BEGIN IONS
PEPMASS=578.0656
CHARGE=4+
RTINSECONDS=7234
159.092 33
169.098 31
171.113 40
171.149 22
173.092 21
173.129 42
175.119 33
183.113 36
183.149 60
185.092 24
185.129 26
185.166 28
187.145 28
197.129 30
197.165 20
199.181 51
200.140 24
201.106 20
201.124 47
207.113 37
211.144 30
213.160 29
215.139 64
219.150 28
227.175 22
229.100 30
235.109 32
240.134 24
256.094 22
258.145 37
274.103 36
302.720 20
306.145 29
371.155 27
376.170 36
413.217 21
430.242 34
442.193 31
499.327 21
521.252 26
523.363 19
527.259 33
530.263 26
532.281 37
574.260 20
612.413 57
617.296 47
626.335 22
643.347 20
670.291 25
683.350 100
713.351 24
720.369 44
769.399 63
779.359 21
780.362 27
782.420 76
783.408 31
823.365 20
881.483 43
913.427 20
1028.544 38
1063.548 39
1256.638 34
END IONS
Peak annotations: y6+ = 683.350; y7+ = 782.420; b6+ = 612.413; y8+ = 881.483; y9+ = 1028.544; y3++ = 207.113; y2-H2O+ = 258.145; internal SAD = 274.103; internal PMF = 376.170; y11+ = 1256.638; y4+ = 527.259; internal PSADA = 442.193; b2-NH3+ = 211.144; internal PSAD = 371.155; y13-NH3++ = 713.351; internal SAD-H2O = 256.094; y5+ = 626.335; y3+ = 413.217; b5-H2O+ = 523.363
Leading candidate: KVIISAPSADAPMFVVGVNHEK (fairly confident)
Mods: none; Formula: C104H169N27O30S; Monoisotopic mass: 2308.2249 Da; Mass error: +3.6 ppm; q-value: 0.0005; Observed mass: 2308.233 Da; Order not fixed by the main ion series: K1-A6, P7-A11, P12-M13, H20-K22

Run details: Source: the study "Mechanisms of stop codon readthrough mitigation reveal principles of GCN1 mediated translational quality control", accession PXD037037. The study's record names Caenorhabditis elegans and Homo sapiens. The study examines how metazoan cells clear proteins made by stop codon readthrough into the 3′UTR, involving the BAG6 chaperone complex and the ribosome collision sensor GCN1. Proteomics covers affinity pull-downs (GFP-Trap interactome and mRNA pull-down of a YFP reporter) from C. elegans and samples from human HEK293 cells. Worm lysates were used for GFP-Trap or UV-crosslinked biotinylated-probe mRNA pull-down. Bound proteins were digested on-bead with the iST kit (trypsin) and measured label-free on a Q Exactive HF. For digestion, trypsin was used. Spectra from Q Exactive HF, fragmentation method HCD.